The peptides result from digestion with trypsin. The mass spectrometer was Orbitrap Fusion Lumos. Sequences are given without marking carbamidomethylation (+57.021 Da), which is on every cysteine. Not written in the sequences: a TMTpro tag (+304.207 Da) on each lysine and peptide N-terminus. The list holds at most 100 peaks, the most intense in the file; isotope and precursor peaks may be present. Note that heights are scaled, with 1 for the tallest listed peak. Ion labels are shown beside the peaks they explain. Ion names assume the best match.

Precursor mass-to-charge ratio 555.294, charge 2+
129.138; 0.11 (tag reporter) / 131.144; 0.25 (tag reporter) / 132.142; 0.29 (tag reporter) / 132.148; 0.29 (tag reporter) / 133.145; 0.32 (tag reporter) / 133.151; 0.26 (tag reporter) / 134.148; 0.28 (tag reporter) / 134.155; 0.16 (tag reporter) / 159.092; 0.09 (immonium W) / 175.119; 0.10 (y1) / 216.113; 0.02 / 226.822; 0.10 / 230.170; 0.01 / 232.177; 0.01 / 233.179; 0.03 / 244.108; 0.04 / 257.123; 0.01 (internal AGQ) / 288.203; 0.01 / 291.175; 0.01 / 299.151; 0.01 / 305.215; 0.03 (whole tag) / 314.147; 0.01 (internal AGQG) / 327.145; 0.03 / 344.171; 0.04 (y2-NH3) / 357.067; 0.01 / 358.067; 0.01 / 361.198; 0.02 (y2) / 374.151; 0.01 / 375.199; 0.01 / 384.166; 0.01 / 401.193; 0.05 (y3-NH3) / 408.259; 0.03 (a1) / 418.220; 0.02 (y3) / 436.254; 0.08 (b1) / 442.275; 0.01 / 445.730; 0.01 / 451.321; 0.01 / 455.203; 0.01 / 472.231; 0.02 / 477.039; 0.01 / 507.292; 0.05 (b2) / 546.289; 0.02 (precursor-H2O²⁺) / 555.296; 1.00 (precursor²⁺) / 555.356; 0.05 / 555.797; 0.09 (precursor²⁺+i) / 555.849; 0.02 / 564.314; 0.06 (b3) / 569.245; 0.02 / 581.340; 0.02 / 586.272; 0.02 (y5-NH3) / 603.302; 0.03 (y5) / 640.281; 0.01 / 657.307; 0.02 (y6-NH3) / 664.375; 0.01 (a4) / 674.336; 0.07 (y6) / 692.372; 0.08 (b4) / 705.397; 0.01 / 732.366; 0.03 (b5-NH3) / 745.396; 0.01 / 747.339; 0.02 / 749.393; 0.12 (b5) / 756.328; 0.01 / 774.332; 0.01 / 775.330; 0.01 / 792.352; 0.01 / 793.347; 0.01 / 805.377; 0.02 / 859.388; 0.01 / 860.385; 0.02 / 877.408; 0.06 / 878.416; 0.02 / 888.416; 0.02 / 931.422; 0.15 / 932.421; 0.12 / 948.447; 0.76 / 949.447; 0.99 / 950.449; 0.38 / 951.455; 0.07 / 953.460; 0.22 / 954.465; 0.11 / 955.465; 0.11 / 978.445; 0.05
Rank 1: MAGQGWR [99%]
Mods: only the fixed ones
Formula: C42[13C]7H77N13[15N]2O12S
Theoretical neutral mass: 1108.5772 Da
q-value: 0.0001